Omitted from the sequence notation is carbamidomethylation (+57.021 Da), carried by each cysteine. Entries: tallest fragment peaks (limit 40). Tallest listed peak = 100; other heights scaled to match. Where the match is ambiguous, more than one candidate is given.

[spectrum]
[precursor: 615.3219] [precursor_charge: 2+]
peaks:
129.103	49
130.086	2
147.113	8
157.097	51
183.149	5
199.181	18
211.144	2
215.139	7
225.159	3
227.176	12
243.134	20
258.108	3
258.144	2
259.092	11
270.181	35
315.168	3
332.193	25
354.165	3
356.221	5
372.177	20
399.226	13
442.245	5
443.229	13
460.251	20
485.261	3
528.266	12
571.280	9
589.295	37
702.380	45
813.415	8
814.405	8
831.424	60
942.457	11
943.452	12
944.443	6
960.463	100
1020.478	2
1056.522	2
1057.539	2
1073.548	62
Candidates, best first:
1. (+43.01)-LLEELEQGQK - 90%
Modifications: carbamylation on the N-terminus
Chemical formula: C52H88N14O20
Calculated monoisotopic mass: 1228.6299 Da
Backbone bonds with an ion: 8 of 9
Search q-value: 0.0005
Measured neutral mass: 1228.629 Da
Residues the ladder does not order: G8-Q9
Marked peaks:
| m/z | ion |
|---|---|
| 129.103 | a1 |
| 130.086 | y1-NH3 |
| 147.113 | y1 |
| 157.097 | b1 |
| 215.139 | internal LE-CO |
| 243.134 | internal LE |
| 258.108 | internal EQ |
| 258.144 | y2-NH3 |
| 259.092 | internal EE |
| 270.181 | b2 |
| 315.168 | y3-NH3 |
| 332.193 | y3 |
| 354.165 | internal LEE-H2O |
| 372.177 | internal LEE |
| 399.226 | b3 |
| 442.245 | y4-H2O |
| 443.229 | y4-NH3 |
| 460.251 | y4 |
| 485.261 | internal LEEL |
| 528.266 | b4 |
| 571.280 | y5-H2O |
| 589.295 | y5 |
| 702.380 | y6 |
| 813.415 | y7-H2O |
| 831.424 | y7 |
| 942.457 | y8-H2O |
| 960.463 | y8 |
| 1056.522 | y9-NH3 |
| 1073.548 | y9 |

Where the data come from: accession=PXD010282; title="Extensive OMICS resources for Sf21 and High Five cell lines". Organisms in this study: Spodoptera frugiperda and Trichoplusia ni. Experimental condition: strain: High Five; material: cells; extract: tryptic peptides, high pH reversed-phase prefractionated; method: MaxQuant Andromeda peak list, HCD FTMS. Protease used: trypsin. The peak lists were processed by MaxQuant, which moves fragments of known charge to their 1+ m/z.